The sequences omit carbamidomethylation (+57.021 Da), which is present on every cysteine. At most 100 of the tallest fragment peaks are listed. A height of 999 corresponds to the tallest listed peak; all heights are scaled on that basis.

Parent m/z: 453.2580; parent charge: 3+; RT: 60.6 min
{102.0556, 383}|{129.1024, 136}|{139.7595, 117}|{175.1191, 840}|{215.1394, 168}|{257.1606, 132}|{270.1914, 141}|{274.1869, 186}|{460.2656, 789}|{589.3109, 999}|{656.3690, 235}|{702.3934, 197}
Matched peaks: y1 at 175.1191 | y2 at 274.1869 | y3 at 460.2656 | y4 at 589.3109 | y5 at 702.3934 | b2 at 270.1914 | b5 at 656.3690 | y2-NH3 at 257.1606 | immonium E at 102.0556
First choice: RLKEELEWVR
Estimated probability: 99%
Formula: C61H100N18O17; Precursor mass error: +0.6 ppm; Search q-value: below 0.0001

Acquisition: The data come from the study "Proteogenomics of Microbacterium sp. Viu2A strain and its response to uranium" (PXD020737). The sample comes from Microbacterium sp. Sample details: strain: Viu2A. Cleavage enzyme: trypsin. Run on Q Exactive HF.